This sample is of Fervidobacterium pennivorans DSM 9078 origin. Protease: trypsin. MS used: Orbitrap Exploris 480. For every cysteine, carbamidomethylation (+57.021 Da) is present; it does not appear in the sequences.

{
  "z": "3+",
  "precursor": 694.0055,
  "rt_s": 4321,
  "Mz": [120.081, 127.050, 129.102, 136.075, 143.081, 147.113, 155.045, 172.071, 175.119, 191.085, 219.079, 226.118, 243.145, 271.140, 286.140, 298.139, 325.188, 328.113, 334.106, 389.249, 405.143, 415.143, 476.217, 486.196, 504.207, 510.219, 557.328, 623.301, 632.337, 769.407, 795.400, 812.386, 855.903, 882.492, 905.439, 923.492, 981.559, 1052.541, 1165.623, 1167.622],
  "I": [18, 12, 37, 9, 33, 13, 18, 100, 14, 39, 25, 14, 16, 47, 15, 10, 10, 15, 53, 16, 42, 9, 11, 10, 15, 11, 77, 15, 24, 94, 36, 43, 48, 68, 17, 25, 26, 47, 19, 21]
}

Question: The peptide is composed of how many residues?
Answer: Residues: 19.

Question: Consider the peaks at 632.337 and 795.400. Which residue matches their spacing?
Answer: Gap: 163.063 | Match: tyrosine (Y) | Residue mass: 163.063

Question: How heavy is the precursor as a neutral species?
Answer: The calculation (m/z − 1.00728) × 3 returns 2078.995 Da.

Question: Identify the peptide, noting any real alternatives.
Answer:
* GNVVSPDDMIEKYGADTLR: 0.99

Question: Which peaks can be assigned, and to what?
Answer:
175.119,y1
389.249,y3
632.337,y6
795.400,y7
923.492,y8
1052.541,y9
1165.623,y10
812.386,y14++
855.903,y15++
905.439,y16++
172.071,b2
271.140,b3
155.045,b2-NH3
243.145,a3
328.113,PDD internal
415.143,SPDD internal
136.075,imm. Y
Likely also present: SMDAVLPDPEALK/2 at m/z 693.35, with y1 147.113, b2 219.079, b3 334.106, b4 405.143, y5 557.328, y7 769.407, y8 882.492, y9 981.559, y11 1167.622